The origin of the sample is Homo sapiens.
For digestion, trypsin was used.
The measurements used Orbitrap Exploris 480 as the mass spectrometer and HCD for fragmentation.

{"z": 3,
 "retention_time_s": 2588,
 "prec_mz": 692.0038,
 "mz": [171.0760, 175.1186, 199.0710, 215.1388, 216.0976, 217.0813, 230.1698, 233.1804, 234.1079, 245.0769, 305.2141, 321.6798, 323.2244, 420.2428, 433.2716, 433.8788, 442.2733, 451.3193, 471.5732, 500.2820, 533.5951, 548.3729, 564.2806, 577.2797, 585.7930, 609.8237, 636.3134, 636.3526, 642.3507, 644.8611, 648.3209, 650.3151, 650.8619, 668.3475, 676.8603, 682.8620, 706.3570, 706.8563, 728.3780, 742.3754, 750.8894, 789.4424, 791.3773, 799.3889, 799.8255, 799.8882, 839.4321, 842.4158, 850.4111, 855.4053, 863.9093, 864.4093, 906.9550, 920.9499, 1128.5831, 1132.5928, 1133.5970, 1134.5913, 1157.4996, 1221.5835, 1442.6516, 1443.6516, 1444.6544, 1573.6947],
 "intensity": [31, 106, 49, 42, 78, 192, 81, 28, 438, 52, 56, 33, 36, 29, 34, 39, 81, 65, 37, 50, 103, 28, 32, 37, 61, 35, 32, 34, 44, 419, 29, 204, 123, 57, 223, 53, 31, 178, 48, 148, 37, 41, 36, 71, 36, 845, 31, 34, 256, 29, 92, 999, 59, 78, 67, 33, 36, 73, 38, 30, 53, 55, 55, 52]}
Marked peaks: 864.4093 [b12++], 799.8882 [b11++], 234.1079 [y2+], 650.3151 [b8++], 217.0813 [y2-NH3+], 706.8563 [b9++], 742.3754 [b10++], 442.2733 [b1+], 920.9499 [b13++], 216.0976 [y2-H2O+], 585.7930 [b7++], 305.2141 [cleaved tag], 245.0769 [int DE], 642.3507 [b3+], 215.1388 [int IT], 577.2797 [b7-NH3++], 791.3773 [b11-NH3++], 321.6798 [b3++], 855.4053 [b12-H2O++]
Sequence: [TMTpro]-HAEQERDELADEITN, probability 99%
Mods: a TMTpro tag on the N-terminus
Molecular formula: C79[13C]7H137N23[15N]2O34
Theoretical neutral mass: 2072.9935 Da
Precursor error: -1.9 ppm
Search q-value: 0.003
Specificity: one end was not made by the enzyme